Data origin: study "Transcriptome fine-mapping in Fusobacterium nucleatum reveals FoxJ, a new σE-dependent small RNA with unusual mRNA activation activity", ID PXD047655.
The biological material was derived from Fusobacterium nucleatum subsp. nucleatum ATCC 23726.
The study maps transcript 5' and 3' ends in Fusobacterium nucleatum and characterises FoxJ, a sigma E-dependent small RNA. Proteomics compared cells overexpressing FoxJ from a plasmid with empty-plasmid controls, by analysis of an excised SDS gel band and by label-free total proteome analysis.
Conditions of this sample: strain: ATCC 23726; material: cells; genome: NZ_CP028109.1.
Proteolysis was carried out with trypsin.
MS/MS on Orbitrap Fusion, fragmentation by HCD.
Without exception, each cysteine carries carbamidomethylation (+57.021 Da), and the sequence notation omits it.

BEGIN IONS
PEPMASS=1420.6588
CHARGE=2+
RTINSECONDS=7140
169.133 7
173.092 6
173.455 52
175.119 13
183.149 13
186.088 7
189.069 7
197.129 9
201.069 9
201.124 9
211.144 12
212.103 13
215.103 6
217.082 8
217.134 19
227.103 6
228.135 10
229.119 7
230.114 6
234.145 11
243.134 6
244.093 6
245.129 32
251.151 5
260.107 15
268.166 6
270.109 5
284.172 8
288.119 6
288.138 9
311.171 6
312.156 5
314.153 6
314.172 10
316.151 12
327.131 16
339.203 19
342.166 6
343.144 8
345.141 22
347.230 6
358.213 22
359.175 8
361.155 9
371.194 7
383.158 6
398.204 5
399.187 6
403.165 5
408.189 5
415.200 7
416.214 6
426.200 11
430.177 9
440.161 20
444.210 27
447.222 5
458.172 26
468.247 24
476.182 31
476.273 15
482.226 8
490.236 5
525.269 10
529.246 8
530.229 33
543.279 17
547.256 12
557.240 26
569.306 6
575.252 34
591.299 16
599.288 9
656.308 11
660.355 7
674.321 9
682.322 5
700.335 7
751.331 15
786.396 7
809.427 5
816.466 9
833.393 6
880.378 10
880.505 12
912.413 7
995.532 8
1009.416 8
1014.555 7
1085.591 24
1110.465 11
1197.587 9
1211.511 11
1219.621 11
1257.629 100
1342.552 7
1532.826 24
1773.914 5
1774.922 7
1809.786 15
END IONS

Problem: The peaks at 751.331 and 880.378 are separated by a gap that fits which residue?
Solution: The step is 129.047; glutamate (E) has residue mass 129.043 and matches it.

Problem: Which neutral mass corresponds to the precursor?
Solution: Computed: 2839.303 Da. Method: (m/z − 1.00728) × 2.

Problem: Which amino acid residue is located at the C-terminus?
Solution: Residue: lysine (K).

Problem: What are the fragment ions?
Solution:
  234.145 y2 +SK
  347.230 y3 +I
  476.273 y4 +E
  591.299 y5 +N(deam)
  751.331 y6 +C
  880.378 y7 +E
  1009.416 y8 +E
  1110.465 y9 +T
  1211.511 y10 +T
  1342.552 y11 +M
  1809.786 y15
  189.069 b2 +MG
  260.107 b3 +A
  361.155 b4 +T
  476.182 b5 +D
  575.252 b6 +V
  674.321 b7 +V
  343.144 b4-H2O
  458.172 b5-H2O
  557.240 b6-H2O
  656.308 b7-H2O
  547.256 a6
  212.103 internal GAT-H2O
  230.114 internal GAT
  270.109 internal ATD-H2O
  288.119 internal ATD
  314.172 internal DVV
  316.151 internal TDV
  339.203 internal PIQ
  345.141 internal GATD
  358.213 internal PFL
  371.194 internal IQE
  468.247 internal PIQE
  599.288 internal PIQEM
  700.335 internal PIQEMT

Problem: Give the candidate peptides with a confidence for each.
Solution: {"MGATDVVPFLPIQEMTTEECN(deam)EISK": 0.99}